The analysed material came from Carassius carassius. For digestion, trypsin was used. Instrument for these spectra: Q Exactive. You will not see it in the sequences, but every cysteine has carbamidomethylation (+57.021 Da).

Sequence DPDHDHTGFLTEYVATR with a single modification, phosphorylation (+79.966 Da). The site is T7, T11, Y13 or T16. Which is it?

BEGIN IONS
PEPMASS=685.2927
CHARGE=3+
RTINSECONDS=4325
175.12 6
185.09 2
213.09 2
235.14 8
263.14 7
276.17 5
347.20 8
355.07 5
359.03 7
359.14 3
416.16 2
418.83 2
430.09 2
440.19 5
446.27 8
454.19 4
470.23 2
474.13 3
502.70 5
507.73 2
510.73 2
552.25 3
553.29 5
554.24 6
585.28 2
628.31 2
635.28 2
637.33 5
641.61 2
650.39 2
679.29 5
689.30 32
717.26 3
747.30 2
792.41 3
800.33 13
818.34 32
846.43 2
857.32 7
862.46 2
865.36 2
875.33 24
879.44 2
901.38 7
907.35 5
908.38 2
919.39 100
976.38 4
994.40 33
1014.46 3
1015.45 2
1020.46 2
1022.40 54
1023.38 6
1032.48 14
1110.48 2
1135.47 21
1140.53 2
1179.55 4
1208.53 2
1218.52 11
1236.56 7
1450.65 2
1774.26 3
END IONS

The site is Y13, and the peptide is written DPDHDHTGFLTEY[+79.9663]VATR. Ion evidence (y5 at 689.30 and y6 at 818.34) fits Y13, not T11. Ion(s) y2 at 276.17, y3 at 347.20 and y4 at 446.27: match for Y13, no match for T16. Ion evidence (y6 at 818.34, y7 at 919.39 and b9 at 1022.40) fits Y13, not T7.

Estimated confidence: confident, 99%
Ions assigned: y1 at 175.12; a2 at 185.09; b2 at 213.09; y2 at 276.17; y3 at 347.20; b6++ at 359.14; y4 at 446.27; int TEY[+79.9663] at 474.13; b9-H2O++ at 502.70; y8-H2O++ at 507.73; p-H2O+++ at 679.29; y5 at 689.30; b6 at 717.26; y6-H2O at 800.33; y6 at 818.34; b8-H2O at 857.32; b8 at 875.33; y7-H2O at 901.38; y7 at 919.39; a9 at 994.40; y8-H2O at 1014.46; y8-NH3 at 1015.45; b9 at 1022.40; y8 at 1032.48; b10 at 1135.47; y9 at 1179.55; b11-H2O at 1218.52; y10 at 1236.56